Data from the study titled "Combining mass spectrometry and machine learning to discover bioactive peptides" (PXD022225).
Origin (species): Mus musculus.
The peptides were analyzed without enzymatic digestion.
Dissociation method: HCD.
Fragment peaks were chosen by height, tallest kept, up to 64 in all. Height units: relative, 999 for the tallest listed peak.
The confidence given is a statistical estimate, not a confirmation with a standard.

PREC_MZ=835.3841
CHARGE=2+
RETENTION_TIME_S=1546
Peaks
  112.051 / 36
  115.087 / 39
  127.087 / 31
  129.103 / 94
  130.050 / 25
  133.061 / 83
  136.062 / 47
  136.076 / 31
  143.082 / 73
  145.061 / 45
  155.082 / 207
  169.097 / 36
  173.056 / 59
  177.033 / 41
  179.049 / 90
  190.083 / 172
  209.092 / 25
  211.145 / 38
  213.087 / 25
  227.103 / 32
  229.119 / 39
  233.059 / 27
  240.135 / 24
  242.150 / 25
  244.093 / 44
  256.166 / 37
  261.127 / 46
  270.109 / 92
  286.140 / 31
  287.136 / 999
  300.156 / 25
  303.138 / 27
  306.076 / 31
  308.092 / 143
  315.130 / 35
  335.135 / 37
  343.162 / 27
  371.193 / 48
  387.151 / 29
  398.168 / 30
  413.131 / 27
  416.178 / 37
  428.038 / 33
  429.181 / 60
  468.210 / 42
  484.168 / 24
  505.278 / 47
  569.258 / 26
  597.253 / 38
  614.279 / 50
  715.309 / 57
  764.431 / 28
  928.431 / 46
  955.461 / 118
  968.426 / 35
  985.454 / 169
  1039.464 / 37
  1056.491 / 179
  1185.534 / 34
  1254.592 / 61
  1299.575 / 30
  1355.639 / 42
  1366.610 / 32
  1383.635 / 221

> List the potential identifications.
1) AALDNEAGGRPAMEPGN (confidence 0.99)

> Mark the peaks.
287.136 y3+
1383.635 b14+
155.082 int PG
1056.491 y11+
190.083 y2+
985.454 y10+
955.461 b10+
270.109 y3-NH3+
133.061 y1+
143.082 b2+
1254.592 b13+
429.181 int PAME
173.056 y2-NH3+
715.309 y7+
614.279 b6+
371.193 b4+
928.431 y9+
244.093 int NE
468.210 b5-NH3+
1355.639 a14+
229.119 int LD
115.087 a2+
597.253 b6-NH3+
1039.464 y11-NH3+
256.166 b3+
416.178 y4+
169.097 int PA
315.130 int NEA
968.426 y10-NH3+
1185.534 y12+
1366.610 b14-NH3+
227.103 int EP
127.087 int PG-CO
398.168 y4-H2O+
1299.575 y13+
343.162 int LDN
209.092 int EP-H2O
300.156 int ALD